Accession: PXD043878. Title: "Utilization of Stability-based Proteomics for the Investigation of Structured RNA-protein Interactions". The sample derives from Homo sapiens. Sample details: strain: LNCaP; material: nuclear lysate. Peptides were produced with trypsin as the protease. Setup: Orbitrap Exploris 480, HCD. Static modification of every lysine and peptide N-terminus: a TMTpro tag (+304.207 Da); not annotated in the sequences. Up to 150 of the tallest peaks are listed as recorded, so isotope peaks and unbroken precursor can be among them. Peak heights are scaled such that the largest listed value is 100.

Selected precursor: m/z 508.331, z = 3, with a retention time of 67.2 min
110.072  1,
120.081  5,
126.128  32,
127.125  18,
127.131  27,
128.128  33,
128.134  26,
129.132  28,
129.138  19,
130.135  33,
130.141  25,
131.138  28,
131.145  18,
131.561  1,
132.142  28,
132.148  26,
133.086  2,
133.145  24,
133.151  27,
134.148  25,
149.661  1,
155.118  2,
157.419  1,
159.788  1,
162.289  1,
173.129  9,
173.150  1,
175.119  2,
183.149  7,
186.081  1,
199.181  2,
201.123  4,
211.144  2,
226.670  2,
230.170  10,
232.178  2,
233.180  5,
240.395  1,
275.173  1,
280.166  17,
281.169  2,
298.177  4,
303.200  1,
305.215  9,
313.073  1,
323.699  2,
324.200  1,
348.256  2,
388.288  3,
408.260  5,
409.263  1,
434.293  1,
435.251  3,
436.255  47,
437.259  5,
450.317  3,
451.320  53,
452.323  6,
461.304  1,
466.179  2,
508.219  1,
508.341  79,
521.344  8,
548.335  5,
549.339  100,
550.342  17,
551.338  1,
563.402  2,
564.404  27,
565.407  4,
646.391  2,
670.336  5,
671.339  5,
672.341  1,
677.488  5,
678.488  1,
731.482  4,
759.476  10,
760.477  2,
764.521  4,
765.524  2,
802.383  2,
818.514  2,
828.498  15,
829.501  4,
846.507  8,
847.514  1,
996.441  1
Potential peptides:
#1 MLPLSLLK (prob. 0.99)
Theoretical neutral mass: 1521.9814 Da
Share of listed intensity explained: 83%
Backbone bonds with an ion: 7 of 7
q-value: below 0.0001
From protein: U6 snRNA-associated Sm-like protein LSm4 (LSM4, Q9Y4Z0)
Residues: 1-8
Measured neutral mass: 1521.971 Da
Order not fixed by the main ion series: none
Peaks accounted for:
reporter ion	126.13
reporter ion	127.13
reporter ion	127.13
reporter ion	128.13
reporter ion	128.13
reporter ion	129.13
reporter ion	129.14
reporter ion	130.14
reporter ion	130.14
reporter ion	131.14
reporter ion	131.15
reporter ion	132.14
reporter ion	132.15
reporter ion	133.15
reporter ion	133.15
reporter ion	134.15
LS-CO internal	173.13
LP-CO internal	183.15
LS internal	201.12
LP internal	211.14
PLS-H2O internal	280.17
PLS-H2O internal M+1	281.17
PLS internal	298.18
cleaved tag	305.22
a(1)	408.26
a(1) M+1	409.26
y(1)-NH3	434.29
b(1)	436.26
b(1) M+1	437.26
y(1)	451.32
y(1) M+1	452.32
a(2)	521.34
b(2)	549.34
b(2) M+1	550.34
y(2)	564.40
y(2) M+1	565.41
b(3)	646.39
y(3)	677.49
y(3) M+1	678.49
a(4)	731.48
b(4)	759.48
b(4) M+1	760.48
y(4)	764.52
y(4) M+1	765.52
a(5)	818.51
b(5)-H2O	828.50
b(5)-H2O M+1	829.50
b(5)	846.51
b(5) M+1	847.51